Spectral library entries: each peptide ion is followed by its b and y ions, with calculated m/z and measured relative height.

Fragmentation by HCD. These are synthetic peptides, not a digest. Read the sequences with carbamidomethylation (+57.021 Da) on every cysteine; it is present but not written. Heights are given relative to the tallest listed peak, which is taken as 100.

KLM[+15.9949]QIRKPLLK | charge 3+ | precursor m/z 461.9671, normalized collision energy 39
147.113,100 (y1)|195.114,1 (b3^2+)|242.186,18 (b2)|260.197,42 (y2)
373.281,4 (y3)|393.736,6 (b6^2+)|434.311,2 (y7^2+)|457.784,12 (b7^2+)
470.334,15 (y4)|498.340,8 (y8^2+)|506.310,6 (b8^2+)|562.852,11 (b9^2+)
571.858,10 (y9^2+)|598.429,5 (y5)|619.394,5 (b10^2+)|628.400,13 (y10^2+)
630.364,1 (b5)|754.530,4 (y6)|786.465,9 (b6)|867.614,8 (y7)
914.560,3 (b7)|995.672,8 (y8)

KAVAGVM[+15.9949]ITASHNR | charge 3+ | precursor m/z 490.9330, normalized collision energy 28
175.119,6 (y1)|200.139,11 (b2)|213.614,4 (y3^2+)|257.130,11 (y4^2+)
289.162,12 (y2)|292.649,12 (y5^2+)|299.208,17 (b3)|337.189,60 (b7^2+)
343.172,30 (y6^2+)|370.245,14 (b4)|393.731,3 (b8^2+)|399.714,12 (y7^2+)
426.221,20 (y3)|444.255,32 (b9^2+)|473.232,25 (y8^2+)|479.773,4 (b10^2+)
513.253,63 (y4)|522.766,5 (y9^2+)|526.335,63 (b6)|551.277,30 (y10^2+)
584.290,95 (y5)|586.796,51 (y11^2+)|591.819,2 (b12^2+)|636.330,57 (y12^2+)
648.840,2 (b13^2+)|671.848,72 (y13^2+)|673.370,47 (b7)|685.338,100 (y6)
786.454,16 (b8)|798.422,43 (y7)|887.502,5 (b9)|945.457,11 (y8)
958.539,2 (b10)|1101.547,3 (y10)

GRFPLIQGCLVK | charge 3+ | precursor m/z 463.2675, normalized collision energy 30
147.113,7 (y1)|214.130,4 (b2)|229.629,4 (b4^2+)|246.181,7 (y2)
286.171,4 (b5^2+)|342.713,3 (b6^2+)|352.692,2 (y6^2+)|359.265,5 (y3)
361.198,31 (b3)|406.742,2 (b7^2+)|409.234,1 (y7^2+)|458.251,2 (b4)
519.296,3 (y4)|571.335,100 (b5)|576.317,37 (y5)|684.419,18 (b6)
704.376,39 (y6)|812.478,1 (b7)|817.460,11 (y7)

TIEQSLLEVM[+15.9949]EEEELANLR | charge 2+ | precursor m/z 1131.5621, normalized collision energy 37
175.119,70 (y1)|215.139,100 (b2)|288.203,36 (y2)|344.182,36 (b3)
402.246,61 (y3)|473.283,73 (y4)|559.272,22 (b5)|586.367,69 (y5)
672.356,9 (b6)|715.410,54 (y6)|785.440,8 (b7)|844.452,59 (y7)
973.495,58 (y8)|1102.537,70 (y9)|1249.573,26 (y10)|1348.641,21 (y11)
1477.684,26 (y12)|1590.768,17 (y13)

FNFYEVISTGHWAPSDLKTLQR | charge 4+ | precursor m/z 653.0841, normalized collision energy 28
175.119,8 (y1)|262.119,100 (b2)|379.748,31 (y6^2+)|409.187,22 (b3)
517.309,16 (y4)|529.304,19 (y9^2+)|564.822,6 (y10^2+)|566.297,18 (y15^3+)
603.992,35 (y16^3+)|637.015,42 (y17^3+)|657.862,9 (y11^2+)|680.029,85 (y18^3+)
726.391,7 (y12^2+)|734.383,72 (y19^3+)|754.902,9 (y13^2+)|783.406,99 (y20^3+)
805.426,15 (y14^2+)|821.420,19 (y21^3+)|848.942,50 (y15^2+)|905.484,41 (y16^2+)
955.018,14 (y17^2+)|1019.539,18 (y18^2+)|1057.600,7 (y9)|1101.071,7 (y19^2+)

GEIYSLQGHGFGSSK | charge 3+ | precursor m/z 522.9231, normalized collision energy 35
147.113,53 (y1)|187.071,89 (b2)|234.145,10 (y2)|263.137,5 (y5^2+)
300.155,27 (b3)|360.177,5 (y7^2+)|378.198,12 (y4)|388.688,7 (y8^2+)
452.717,21 (y9^2+)|509.259,46 (y10^2+)|525.267,18 (y5)|552.775,98 (y11^2+)
582.288,43 (y6)|634.307,100 (y12^2+)|663.335,11 (b6)|690.849,18 (y13^2+)
719.347,32 (y7)|755.370,8 (y14^2+)|776.369,84 (y8)|904.427,26 (y9)
1017.511,15 (y10)|1104.543,18 (y11)

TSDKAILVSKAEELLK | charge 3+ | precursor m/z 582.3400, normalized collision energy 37
147.113,100 (y1)|187.144,1 (y3^2+)|189.087,30 (b2)|260.197,54 (y2)
304.114,12 (b3)|308.669,2 (b6^2+)|365.211,4 (b7^2+)|373.281,26 (y3)
414.745,1 (b8^2+)|415.753,16 (y7^2+)|432.209,28 (b4)|459.269,25 (y8^2+)
502.324,26 (y4)|503.246,63 (b5)|508.803,12 (y9^2+)|522.308,1 (b10^2+)
557.827,4 (b11^2+)|565.345,13 (y10^2+)|616.330,99 (b6)|621.887,8 (y11^2+)
622.348,7 (b12^2+)|631.366,31 (y5)|657.406,14 (y12^2+)|686.870,7 (b13^2+)
702.403,100 (y6)|721.453,9 (y13^2+)|729.414,66 (b7)|778.967,5 (y14^2+)
822.483,3 (y15^2+)|828.483,21 (b8)|830.498,26 (y7)|915.515,6 (b9)
917.530,67 (y8)|1016.599,25 (y9)|1043.609,1 (b10)|1114.647,1 (b11)
1129.683,18 (y10)|1242.767,5 (y11)|1313.804,4 (y12)|1372.732,1 (b13)